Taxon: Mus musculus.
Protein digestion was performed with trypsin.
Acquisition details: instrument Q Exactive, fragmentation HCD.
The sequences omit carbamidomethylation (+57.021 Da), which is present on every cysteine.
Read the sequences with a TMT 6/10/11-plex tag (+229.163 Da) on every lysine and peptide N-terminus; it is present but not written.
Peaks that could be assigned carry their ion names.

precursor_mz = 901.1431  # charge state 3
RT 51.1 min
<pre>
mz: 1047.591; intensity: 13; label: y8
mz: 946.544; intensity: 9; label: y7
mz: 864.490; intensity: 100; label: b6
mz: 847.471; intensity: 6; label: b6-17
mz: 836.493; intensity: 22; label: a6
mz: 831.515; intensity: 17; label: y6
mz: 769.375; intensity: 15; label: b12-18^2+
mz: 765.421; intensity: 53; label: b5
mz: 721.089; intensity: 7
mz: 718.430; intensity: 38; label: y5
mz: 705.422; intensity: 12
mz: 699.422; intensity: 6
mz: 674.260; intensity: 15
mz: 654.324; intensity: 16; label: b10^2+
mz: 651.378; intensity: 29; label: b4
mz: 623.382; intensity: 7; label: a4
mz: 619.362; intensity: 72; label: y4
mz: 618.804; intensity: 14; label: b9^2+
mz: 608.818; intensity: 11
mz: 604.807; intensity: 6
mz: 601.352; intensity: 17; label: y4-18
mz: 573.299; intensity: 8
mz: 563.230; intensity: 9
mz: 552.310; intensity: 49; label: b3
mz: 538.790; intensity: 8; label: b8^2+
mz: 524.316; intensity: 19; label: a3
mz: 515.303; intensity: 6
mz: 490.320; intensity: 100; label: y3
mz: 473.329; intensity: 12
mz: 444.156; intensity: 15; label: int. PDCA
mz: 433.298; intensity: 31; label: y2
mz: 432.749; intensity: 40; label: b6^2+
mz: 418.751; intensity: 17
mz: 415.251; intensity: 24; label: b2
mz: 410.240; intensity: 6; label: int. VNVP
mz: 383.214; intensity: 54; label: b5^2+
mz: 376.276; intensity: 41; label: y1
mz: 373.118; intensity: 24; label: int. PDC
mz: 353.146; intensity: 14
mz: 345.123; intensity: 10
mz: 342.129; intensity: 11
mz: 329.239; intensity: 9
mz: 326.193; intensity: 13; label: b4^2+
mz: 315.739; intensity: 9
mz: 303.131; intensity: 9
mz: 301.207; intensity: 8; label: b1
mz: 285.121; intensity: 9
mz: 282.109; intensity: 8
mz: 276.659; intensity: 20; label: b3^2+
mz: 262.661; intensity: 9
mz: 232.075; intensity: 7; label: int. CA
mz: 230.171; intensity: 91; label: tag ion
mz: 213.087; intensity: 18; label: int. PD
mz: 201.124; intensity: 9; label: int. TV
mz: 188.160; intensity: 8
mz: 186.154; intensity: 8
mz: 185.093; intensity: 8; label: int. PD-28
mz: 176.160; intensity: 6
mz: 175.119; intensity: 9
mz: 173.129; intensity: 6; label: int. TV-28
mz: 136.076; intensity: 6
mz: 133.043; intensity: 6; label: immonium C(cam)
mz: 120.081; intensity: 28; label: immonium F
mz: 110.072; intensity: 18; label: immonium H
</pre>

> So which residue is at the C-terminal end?
Lysine (K)

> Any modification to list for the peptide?
None to report.

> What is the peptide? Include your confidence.
- ANHVNVPDCAFTVTDLVEGGK | 99%

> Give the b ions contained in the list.
b1, b2, b3, b4, b5, b6, b8, b9 and b10.